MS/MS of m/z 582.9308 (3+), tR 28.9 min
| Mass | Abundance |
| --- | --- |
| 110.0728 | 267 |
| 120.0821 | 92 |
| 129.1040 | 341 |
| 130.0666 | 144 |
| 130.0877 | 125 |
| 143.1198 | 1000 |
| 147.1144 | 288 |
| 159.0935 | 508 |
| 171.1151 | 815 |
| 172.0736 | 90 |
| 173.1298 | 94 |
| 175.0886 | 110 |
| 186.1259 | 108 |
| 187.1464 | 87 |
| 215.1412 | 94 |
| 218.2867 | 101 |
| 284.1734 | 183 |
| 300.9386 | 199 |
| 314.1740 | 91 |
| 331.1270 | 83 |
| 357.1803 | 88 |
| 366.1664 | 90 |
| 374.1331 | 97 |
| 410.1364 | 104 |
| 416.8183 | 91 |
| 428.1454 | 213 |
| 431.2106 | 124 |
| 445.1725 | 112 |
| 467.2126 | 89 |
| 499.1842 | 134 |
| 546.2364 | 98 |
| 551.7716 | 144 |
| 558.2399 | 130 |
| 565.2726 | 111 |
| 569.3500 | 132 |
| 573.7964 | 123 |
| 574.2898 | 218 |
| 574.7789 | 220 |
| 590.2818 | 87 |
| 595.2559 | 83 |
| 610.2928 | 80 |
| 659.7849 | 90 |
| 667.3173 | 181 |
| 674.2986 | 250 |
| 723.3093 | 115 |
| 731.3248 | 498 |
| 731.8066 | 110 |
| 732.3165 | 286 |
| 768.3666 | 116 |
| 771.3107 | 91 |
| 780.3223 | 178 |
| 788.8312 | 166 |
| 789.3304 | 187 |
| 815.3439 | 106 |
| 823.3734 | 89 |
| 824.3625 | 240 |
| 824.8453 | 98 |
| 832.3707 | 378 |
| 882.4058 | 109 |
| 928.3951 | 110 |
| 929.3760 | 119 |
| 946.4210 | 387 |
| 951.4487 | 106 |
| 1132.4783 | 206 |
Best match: VANGSDAWNTGGADM(ox)HK [0.99]
Elemental formula: C71H107N23O27S; Theoretical neutral mass: 1745.7427 Da; Bond coverage: 13 of 16; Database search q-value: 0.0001; Order taken from the database: G4-S5, D6-A7, G12-A13
Peak annotations: 147.1144 (y(1)), 284.1734 (y(2)), 431.2106 (y(3)), 546.2364 (y(4)), 674.2986 (y(6)), 731.3248 (y(7)), 366.1664 (y(7)^2), 832.3707 (y(8)), 946.4210 (y(9)), 1132.4783 (y(10)), 659.7849 (y(12)^2), 731.8066 (y(14)^2), 788.8312 (y(15)^2), 824.3625 (y(16)^2), 171.1151 (b(2)), 129.1040 (y(1)-H2O), 130.0877 (y(1)-NH3), 768.3666 (y(8)-CH4SO), 815.3439 (y(8)-NH3), 928.3951 (y(9)-H2O), 929.3760 (y(9)-NH3), 558.2399 (y(10)-NH3^2), 723.3093 (y(14)-NH3^2), 780.3223 (y(15)-NH3^2), 143.1198 (a(2)), 172.0736 (int NG), 331.1270 (int GSDA), 374.1331 (int NGSD), 110.0728 (imm(H)), 159.0935 (imm(W)), 789.3304 (y(15)^2 13C)

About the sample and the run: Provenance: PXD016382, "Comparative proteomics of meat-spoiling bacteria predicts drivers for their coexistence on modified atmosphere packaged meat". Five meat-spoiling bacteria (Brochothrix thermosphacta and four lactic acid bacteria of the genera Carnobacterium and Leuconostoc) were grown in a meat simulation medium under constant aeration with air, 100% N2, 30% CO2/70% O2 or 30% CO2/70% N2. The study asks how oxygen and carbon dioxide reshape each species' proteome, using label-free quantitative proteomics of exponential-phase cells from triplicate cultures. Conditions of this sample: material: bacterial cells; medium: meat simulation medium; time: exponential growth phase. The proteins underwent trypsin digestion. Fragmentation was carried out by HCD, with Q Exactive HF-X as the instrument.